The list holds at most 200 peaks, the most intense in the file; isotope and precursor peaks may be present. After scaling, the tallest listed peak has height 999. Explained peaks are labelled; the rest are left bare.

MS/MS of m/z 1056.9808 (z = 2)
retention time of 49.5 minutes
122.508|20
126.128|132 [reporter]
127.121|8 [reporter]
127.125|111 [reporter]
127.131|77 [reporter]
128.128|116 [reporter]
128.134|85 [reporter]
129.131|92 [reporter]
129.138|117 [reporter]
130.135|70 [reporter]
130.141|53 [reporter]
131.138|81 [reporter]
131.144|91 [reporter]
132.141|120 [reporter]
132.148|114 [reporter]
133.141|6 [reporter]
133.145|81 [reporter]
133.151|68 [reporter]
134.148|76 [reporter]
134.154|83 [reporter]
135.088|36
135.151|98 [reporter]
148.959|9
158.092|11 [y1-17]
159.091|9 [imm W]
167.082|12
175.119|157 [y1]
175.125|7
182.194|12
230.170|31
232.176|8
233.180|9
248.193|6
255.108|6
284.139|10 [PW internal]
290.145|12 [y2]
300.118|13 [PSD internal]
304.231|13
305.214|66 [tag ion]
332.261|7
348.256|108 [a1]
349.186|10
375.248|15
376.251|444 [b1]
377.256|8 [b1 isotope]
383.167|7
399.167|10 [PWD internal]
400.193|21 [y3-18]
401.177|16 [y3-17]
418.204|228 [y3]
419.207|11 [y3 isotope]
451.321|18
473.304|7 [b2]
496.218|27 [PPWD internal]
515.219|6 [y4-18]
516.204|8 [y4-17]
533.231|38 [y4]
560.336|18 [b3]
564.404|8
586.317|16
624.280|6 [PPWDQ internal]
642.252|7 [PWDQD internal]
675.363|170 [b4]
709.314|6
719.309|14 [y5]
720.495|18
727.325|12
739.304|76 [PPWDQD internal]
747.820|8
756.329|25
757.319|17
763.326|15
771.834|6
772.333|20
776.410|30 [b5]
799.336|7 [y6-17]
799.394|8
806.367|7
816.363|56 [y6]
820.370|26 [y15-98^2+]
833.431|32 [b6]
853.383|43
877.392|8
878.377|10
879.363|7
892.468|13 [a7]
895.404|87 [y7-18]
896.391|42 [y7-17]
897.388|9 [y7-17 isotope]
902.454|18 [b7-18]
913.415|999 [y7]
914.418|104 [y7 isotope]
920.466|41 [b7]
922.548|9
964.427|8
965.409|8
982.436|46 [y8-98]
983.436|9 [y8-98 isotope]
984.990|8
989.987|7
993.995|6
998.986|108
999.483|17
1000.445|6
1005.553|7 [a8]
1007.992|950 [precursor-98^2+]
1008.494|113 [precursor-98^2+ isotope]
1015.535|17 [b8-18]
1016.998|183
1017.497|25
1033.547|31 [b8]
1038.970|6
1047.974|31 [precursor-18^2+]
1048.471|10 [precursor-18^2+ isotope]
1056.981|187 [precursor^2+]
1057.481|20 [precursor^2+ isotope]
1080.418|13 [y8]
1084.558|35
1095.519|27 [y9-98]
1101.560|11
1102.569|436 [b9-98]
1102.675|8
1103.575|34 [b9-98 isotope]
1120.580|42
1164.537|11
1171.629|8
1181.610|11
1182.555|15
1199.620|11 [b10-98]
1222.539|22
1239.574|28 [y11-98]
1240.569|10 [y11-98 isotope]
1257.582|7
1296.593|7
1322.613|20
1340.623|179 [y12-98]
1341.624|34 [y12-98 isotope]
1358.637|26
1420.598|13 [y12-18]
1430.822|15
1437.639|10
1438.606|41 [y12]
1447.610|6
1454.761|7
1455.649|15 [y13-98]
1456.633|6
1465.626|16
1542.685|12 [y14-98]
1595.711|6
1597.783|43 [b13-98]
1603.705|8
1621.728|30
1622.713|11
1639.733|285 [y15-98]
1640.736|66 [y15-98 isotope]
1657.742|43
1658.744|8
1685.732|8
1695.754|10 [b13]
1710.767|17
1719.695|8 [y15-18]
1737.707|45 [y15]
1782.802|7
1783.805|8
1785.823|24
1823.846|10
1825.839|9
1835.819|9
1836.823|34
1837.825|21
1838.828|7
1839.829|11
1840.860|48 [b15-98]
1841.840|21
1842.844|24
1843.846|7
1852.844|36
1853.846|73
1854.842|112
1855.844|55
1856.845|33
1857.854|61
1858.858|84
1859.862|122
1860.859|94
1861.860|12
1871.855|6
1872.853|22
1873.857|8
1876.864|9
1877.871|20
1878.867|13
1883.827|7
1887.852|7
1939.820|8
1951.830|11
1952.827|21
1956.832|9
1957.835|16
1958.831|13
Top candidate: (tmtpro)-APSDTGSLS(ph)PPWDQDR (0.99)
Modifications: a TMTpro tag on the N-terminus and phosphorylation on S9
Formula: C81[13C]7H135N22[15N]2O34P
Precursor error: -0.7 ppm
Share of listed intensity explained: 76%
Cleavages seen: 15 of 15
From protein: Melanoma inhibitory activity protein 2 (MIA2, Q96PC5)
Species: Homo sapiens
Observed mass: 2111.947 Da
Stretches of unproven order: none

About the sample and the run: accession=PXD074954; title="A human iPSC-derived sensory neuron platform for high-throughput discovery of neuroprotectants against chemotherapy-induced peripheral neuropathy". Biological source: Homo sapiens. Sample details: run type: fraction series; extract: Fe-NTA phosphopeptide enrichment; fraction: 19. Protease for the digest: trypsin. The peptide ions were fragmented by HCD; the mass spectrometer was Orbitrap Ascend.